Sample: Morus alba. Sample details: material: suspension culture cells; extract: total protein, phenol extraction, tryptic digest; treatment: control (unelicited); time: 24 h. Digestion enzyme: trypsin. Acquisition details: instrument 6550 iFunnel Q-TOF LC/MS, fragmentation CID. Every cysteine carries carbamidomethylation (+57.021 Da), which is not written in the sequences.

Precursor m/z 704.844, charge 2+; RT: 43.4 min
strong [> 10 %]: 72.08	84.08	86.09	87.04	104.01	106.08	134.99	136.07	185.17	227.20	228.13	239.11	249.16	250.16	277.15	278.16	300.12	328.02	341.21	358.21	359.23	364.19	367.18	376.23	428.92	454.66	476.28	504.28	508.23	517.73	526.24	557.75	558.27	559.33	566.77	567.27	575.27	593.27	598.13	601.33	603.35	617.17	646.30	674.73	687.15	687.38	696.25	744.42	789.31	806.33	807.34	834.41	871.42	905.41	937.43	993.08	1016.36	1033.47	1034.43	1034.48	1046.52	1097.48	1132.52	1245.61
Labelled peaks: [(575.27, "y5"), (646.30, "y6"), (806.33, "y7"), (905.41, "y8"), (1033.47, "y9"), (1132.52, "y10"), (566.77, "y10++"), (1245.61, "y11"), (277.15, "b2"), (376.23, "b3"), (504.28, "b4"), (603.35, "b5"), (834.41, "b7"), (789.31, "y7-NH3"), (508.23, "y9-H2O++"), (358.21, "b3-H2O"), (249.16, "a2"), (300.12, "internal PDS"), (72.08, "Imm-V"), (86.09, "Imm-L/I"), (136.07, "Imm-Y"), (567.27, "y10++ M+1")]
Top hit: YIVQVCAPDSEK (99%)
Modifications: only the fixed ones | Calculated monoisotopic mass: 1407.6704 Da | Explained intensity: 54% | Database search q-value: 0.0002 | From protein: 5'-nucleotidase surE (L484_004451, W9QLZ8) | Protein positions: 40-51 | Residues whose order the peaks leave open: P8-K12